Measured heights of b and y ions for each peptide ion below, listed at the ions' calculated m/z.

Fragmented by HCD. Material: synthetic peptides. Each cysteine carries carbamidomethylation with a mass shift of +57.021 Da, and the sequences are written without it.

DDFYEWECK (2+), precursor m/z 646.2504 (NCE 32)
1061.440, 16 <y7> / 914.371, 73 <y6> / 751.308, 79 <y5> / 622.265, 65 <y4> / 436.186, 36 <y3> / 378.130, 25 <b3> / 307.143, 100 <y2> / 231.061, 43 <b2> / 147.113, 45 <y1>

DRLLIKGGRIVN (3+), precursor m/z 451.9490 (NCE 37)
856.536, 2 <y8> / 743.452, 22 <y7> / 739.482, 2 <b6> / 615.357, 88 <y6> / 611.393, 33 <b11(2+)> / 611.388, 33 <b5> / 561.859, 3 <b10(2+)> / 558.336, 6 <y5> / 541.856, 1 <y10(2+)> / 505.317, 11 <b9(2+)> /
501.314, 9 <y4> / 498.303, 100 <b4> / 485.314, 1 <y9(2+)> / 398.756, 2 <b7(2+)> / 385.219, 43 <b3> / 372.230, 6 <y7(2+)> / 370.245, 1 <b6(2+)> / 345.213, 1 <y3> / 272.135, 23 <b2> / 249.655, 1 <b4(2+)> /
232.129, 3 <y2> / 133.061, 14 <y1>

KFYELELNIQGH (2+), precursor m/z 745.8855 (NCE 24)
1362.669, 24 <y11> / 1335.694, 22 <b11> / 1278.673, 26 <b10> / 1215.600, 49 <y10> / 1150.614, 27 <b9> / 1052.537, 27 <y9> / 1037.530, 19 <b8> / 923.495, 59 <y8> / 923.487, 59 <b7> / 810.410, 78 <y7> /
810.403, 78 <b6> / 681.838, 6 <y11(2+)> / 681.368, 78 <y6> / 681.361, 78 <b5> / 668.351, 4 <b11(2+)> / 608.304, 4 <y10(2+)> / 575.811, 2 <b9(2+)> / 568.284, 58 <y5> / 568.277, 58 <b4> / 519.269, 2 <b8(2+)> /
454.241, 20 <y4> / 439.234, 19 <b3> / 341.157, 46 <y3> / 276.171, 39 <b2> / 213.098, 100 <y2> / 156.077, 80 <y1>